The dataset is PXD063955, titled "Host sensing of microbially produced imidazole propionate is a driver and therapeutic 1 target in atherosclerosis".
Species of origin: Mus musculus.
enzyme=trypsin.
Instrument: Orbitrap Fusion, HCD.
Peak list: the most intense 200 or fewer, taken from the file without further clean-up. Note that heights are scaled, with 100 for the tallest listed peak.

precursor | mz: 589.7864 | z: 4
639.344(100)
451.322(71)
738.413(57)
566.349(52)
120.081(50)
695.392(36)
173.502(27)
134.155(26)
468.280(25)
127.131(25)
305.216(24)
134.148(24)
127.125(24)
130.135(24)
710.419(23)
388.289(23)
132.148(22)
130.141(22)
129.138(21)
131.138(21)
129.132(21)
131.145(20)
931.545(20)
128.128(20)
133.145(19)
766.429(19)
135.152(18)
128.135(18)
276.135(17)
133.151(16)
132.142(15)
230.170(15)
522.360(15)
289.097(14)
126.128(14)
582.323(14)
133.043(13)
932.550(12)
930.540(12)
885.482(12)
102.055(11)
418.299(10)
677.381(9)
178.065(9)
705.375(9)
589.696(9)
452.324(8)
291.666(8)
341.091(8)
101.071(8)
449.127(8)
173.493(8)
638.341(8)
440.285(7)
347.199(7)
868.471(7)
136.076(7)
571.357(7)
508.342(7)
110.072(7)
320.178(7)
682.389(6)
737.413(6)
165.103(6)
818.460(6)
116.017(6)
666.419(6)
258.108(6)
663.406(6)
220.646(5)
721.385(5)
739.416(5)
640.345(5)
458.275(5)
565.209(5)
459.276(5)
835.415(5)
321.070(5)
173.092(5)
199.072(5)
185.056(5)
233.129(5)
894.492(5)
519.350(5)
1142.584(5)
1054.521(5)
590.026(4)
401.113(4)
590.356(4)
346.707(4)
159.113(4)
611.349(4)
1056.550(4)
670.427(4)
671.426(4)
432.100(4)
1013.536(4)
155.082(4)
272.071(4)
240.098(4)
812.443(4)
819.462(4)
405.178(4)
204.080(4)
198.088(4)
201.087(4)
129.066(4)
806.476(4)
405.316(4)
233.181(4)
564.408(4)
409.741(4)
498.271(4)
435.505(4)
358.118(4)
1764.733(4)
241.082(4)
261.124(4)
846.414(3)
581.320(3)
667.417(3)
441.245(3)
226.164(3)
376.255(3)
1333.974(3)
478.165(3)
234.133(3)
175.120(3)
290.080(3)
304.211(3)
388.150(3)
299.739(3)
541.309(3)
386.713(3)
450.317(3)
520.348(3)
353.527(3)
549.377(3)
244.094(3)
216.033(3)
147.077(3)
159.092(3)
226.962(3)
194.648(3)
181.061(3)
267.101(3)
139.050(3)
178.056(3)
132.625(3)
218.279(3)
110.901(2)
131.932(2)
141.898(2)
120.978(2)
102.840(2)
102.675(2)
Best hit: [TMTpro]-YNGVFQEC[Carbamidomethyl]C[Carbamidomethyl]QAEDK[TMTpro] 99%
Molecular formula: C88[13C]14H156N22[15N]4O33S2; Explained intensity: 67%; Bonds covered: 13 of 13; Source protein: Albumin (ALB, P02769); Precursor neutral mass: 2355.116 Da; Order not shown by the fragments: none
Annotation: 101.07 [immonium Q], 102.06 [immonium E], 120.08 [immonium F], 126.13 [reporter], 127.13 [reporter], 127.13 [reporter], 128.13 [reporter], 128.14 [reporter], 129.13 [reporter], 129.14 [reporter], 130.14 [reporter], 130.14 [reporter], 131.14 [reporter], 131.15 [reporter], 132.14 [reporter], 132.15 [reporter], 133.04 [immonium C(cam)], 133.15 [reporter], 133.15 [reporter], 134.15 [reporter], 134.16 [reporter], 135.15 [reporter], 136.08 [immonium Y], 173.09 [internal-AE-CO], 201.09 [internal-AE], 226.16 [y1++], 240.10 [internal-QE-H2O], 258.11 [internal-QE], 272.07 [internal-EC[Carbamidomethyl]-H2O], 276.14 [internal-FQ], 289.10 [internal-C[Carbamidomethyl]Q], 290.08 [internal-EC[Carbamidomethyl]], 305.22 [intact tag], 321.07 [internal-C[Carbamidomethyl]C[Carbamidomethyl]], 405.18 [internal-FQE], 440.29 [a1], 449.13 [internal-C[Carbamidomethyl]C[Carbamidomethyl]Q], 451.32 [y1], 452.32 [y1 iso1], 468.28 [b1], 565.21 [internal-FQEC[Carbamidomethyl]], 566.35 [y2], 582.32 [b2], 611.35 [a3], 639.34 [b3], 640.35 [b3 iso1], 677.38 [y3-H2O], 695.39 [y3], 710.42 [a4], 721.39 [b4-NH3], 738.41 [b4], 739.42 [b4 iso1], 766.43 [y4], 885.48 [b5], 894.49 [y5], 1013.54 [b6], 1054.52 [y6], 1142.58 [b7]